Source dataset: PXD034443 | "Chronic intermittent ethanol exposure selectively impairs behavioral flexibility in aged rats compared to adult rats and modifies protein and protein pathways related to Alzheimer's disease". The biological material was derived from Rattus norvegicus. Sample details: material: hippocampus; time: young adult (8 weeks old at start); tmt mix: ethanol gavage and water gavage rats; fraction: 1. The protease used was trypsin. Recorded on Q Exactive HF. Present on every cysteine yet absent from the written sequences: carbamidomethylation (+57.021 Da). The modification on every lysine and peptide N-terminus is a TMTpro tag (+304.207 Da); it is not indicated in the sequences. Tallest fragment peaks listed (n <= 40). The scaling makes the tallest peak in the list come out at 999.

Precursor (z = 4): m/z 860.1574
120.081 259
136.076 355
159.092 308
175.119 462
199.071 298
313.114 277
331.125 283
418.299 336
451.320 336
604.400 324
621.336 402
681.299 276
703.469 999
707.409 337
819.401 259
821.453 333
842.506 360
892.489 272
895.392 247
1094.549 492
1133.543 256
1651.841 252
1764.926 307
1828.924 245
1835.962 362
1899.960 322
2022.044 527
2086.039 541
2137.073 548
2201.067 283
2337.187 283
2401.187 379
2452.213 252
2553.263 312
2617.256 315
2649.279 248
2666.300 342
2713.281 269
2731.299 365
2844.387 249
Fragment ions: 175.12 (y1), 681.30 (y6), 895.39 (y8), 418.30 (b1), 707.41 (b4), 821.45 (b5), 892.49 (b6), 1094.55 (b8), 2201.07 (b17), 2137.07 (b17-CH4SO), 120.08 (imm F)
Ranked matches:
  LMSANASDLPLSIECFM[Oxidation]NDIDVSGTM[Oxidation]NR (0.90)
Modifications: oxidation on M17 and oxidation on M26
Molecular formula: C136[13C]7H234N36[15N]2O51S4
Calculated mass: 3436.5944 Da
Explained intensity: 28%
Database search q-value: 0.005
Observed mass: 3436.600 Da
Stretches of unproven order: M2-A4, S7-D8, L9-M17, N18-I20, D21-V22, S23-N27